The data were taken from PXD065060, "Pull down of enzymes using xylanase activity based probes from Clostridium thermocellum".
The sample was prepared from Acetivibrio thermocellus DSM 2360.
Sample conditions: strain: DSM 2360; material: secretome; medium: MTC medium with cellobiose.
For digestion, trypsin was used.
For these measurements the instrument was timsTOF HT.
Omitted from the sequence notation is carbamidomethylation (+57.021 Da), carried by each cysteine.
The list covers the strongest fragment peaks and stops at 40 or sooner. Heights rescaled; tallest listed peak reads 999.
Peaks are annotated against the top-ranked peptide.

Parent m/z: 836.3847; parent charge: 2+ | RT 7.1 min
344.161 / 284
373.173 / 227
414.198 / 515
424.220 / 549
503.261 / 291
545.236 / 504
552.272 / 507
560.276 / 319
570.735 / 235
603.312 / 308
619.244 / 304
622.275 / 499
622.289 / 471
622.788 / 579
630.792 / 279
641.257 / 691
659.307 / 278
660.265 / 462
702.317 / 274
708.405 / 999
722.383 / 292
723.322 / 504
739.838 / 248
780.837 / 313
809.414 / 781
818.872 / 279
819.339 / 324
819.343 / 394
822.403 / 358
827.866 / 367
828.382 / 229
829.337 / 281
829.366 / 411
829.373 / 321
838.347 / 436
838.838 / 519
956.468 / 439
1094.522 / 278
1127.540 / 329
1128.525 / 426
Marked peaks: y3 +NYK at 424.22 | y4 +Q at 552.27 | y6 +GI at 722.38 | y7 +S at 809.41 | y8 +F at 956.47 | y10 +NG at 1127.54 | b4 at 414.20 | b5 +M at 545.24 | p-NH3²⁺ at 827.87
Peptide: INADMNGFSGIQNYK
Reliability: fairly confident, 90%
Alternative assignments: -
Molecular formula: C72H110N20O24S; Precursor mass error: -10.4 ppm; Share of listed intensity explained: 27%; Protein match: Beta-xylanase (Cthe_0912, A3DDW7); Species: Acetivibrio thermocellus; Observed mass: 1670.755 Da; Cleavage: one end was not made by the enzyme